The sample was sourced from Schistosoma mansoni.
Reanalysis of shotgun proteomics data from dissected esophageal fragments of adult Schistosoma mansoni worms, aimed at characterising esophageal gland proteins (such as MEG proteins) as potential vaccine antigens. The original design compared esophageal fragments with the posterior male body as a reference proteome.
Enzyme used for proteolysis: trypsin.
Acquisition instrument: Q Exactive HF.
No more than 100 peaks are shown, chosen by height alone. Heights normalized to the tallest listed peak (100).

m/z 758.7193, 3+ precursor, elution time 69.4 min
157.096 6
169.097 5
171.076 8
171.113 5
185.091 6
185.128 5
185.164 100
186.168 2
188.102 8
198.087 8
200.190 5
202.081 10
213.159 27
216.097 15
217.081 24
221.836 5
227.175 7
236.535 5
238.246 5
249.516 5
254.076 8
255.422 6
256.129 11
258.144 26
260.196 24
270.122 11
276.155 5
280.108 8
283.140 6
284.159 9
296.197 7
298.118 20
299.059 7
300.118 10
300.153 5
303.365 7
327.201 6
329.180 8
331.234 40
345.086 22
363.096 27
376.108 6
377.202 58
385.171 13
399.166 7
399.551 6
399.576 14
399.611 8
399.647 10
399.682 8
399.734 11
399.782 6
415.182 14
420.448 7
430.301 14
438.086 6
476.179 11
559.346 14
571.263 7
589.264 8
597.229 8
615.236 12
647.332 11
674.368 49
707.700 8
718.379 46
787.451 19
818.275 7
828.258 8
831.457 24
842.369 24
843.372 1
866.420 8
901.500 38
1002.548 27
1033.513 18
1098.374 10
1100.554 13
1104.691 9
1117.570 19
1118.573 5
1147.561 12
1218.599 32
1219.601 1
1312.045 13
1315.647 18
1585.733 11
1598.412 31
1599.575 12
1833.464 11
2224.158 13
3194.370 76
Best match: DSC[Carbamidomethyl]LILAVSPANSDLANSDALK [0.90]
Modifications: carbamidomethylation on C3 | Chemical formula: C95H160N26O36S | Monoisotopic mass: 2273.1209 Da | Mass error: +6.7 ppm | Intensity explained: 26% | Bonds covered: 12 of 21 | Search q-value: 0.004
Annotation: y2 = 260.196; y3 = 331.234; y6 = 647.332; y7 = 718.379; y8 = 831.457; y10 = 1033.513; y11 = 1147.561; y12 = 1218.599; y13 = 1315.647; b3 = 363.096; b4 = 476.179; b5 = 589.264; y5-H2O^2 = 258.144; b3-H2O = 345.086; int. SPA = 256.129; int. PAN = 283.140; int. VSP = 284.159; int. DLA = 300.153; y12+i = 1219.601